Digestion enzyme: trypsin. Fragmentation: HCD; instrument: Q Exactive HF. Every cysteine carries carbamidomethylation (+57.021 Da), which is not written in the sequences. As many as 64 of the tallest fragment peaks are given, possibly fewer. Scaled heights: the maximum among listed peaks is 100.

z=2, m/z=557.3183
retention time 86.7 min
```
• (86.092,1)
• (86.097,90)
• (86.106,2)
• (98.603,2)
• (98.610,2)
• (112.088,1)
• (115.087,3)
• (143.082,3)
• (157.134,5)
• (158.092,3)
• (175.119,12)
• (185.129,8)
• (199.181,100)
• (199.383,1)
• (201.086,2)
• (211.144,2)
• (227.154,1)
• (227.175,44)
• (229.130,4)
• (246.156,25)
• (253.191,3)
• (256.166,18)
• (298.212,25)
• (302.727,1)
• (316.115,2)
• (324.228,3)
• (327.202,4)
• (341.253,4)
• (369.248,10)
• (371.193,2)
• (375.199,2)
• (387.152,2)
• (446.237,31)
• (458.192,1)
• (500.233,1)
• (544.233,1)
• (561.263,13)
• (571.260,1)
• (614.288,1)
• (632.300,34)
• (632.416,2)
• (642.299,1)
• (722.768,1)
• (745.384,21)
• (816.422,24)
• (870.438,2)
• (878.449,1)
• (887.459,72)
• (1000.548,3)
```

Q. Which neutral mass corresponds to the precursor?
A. 1112.622 Da; that is (m/z − 1.00728) times 2.

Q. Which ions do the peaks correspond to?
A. 86.097 [Imm-L/I], 112.088 [Imm-R-NH3], 115.087 [int AA-CO], 143.082 [int AA], 157.134 [int IA-CO], 158.092 [y1-NH3], 175.119 [y1], 185.129 [int IA], 199.181 [a2], 201.086 [int AE], 227.175 [b2], 229.130 [y2-NH3], 246.156 [y2], 256.166 [int IAA], 298.212 [b3], 316.115 [int DAE], 327.202 [int AALA], 341.253 [a4], 369.248 [b4], 371.193 [int ALAD], 375.199 [y3], 387.152 [int ADAE], 446.237 [y4], 544.233 [y5-NH3], 561.263 [y5], 614.288 [y6-H2O], 632.300 [y6], 745.384 [y7], 816.422 [y8], 870.438 [y9-NH3], 887.459 [y9], 1000.548 [y10]

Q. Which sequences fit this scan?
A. LIAALADAEAR
Certainty: very strong

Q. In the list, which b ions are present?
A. b2, b3 and b4.

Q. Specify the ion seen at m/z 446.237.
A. m/z 446.237 represents y4, namely the last 4 residues (AEAR), charge 1+.

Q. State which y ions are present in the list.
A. y1, y2, y3, y4, y5, y6, y7, y8, y9 and y10.